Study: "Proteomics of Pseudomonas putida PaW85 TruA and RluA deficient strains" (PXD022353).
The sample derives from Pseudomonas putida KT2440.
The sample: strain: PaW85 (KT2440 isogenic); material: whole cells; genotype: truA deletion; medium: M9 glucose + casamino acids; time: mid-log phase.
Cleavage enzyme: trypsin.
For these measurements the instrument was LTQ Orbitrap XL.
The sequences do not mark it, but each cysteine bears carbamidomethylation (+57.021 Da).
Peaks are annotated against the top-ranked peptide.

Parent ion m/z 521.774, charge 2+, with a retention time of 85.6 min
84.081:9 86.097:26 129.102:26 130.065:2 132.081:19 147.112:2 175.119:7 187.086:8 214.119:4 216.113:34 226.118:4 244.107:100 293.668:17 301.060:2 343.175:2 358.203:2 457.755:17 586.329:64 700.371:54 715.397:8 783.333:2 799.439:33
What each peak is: 175.12 -> y1, 586.33 -> y5, 293.67 -> y5 2+, 700.37 -> y6, 799.44 -> y7, 244.11 -> b2, 343.18 -> b3, 216.11 -> a2, 214.12 -> internal VN, 226.12 -> internal PQ
Suggested sequence: GWVNPQVSR
Posterior probability: 0.99
Mods: none | Formula: C46H71N15O13 | Explained intensity: 72% | Bonds covered: 4 of 8 | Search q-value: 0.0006 | Protein match: Phenylalanine--tRNA ligase beta subunit (pheT, Q88K22) | Position in protein: 10-18 | Taxon: Pseudomonas putida | Order not shown by the fragments: G1-W2, P5-S8